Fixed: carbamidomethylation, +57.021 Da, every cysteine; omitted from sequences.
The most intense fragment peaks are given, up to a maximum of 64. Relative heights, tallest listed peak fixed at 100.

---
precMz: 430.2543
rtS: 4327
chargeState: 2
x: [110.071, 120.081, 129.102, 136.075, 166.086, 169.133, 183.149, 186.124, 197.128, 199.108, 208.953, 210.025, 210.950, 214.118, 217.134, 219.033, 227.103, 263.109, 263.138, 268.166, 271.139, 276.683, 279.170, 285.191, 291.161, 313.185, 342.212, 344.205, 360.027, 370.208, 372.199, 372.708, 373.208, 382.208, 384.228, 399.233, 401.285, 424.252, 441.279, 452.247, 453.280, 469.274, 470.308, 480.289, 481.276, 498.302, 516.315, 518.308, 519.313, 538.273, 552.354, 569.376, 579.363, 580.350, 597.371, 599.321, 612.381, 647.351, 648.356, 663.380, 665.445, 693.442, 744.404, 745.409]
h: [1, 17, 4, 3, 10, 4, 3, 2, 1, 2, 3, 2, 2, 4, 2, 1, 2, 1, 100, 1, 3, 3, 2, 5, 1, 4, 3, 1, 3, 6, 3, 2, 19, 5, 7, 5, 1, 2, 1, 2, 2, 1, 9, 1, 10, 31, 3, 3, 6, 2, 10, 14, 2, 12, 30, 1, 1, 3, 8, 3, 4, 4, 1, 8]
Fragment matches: 120.081 immonium F, 166.086 y1, 169.133 int VP-CO, 186.124 b2, 197.128 int VP, 214.118 int VN, 263.138 y2, 268.166 b3-NH3, 271.139 int GVN, 285.191 b3, 313.185 int VNV, 370.208 int GVNV, 382.208 b4-NH3, 399.233 b4, 470.308 a5, 480.289 b5-H2O, 481.276 b5-NH3, 498.302 b5, 569.376 a6, 579.363 b6-H2O, 580.350 b6-NH3, 597.371 b6
Peptide: KGVNVVPF (99%)
Mass error: -2.7 ppm
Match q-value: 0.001
Source protein: Protein FAM210A (FAM210A, Q96ND0)
Position in protein: 158-165
Species: Homo sapiens
Measured neutral mass: 858.494 Da
Residues the ladder does not order: K1-G2

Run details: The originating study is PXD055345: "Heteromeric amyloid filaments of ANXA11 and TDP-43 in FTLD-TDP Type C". The sample is from Homo sapiens. The peptides come from proteins digested with chymotrypsin. Instrument and fragmentation method: Q Exactive Plus, HCD.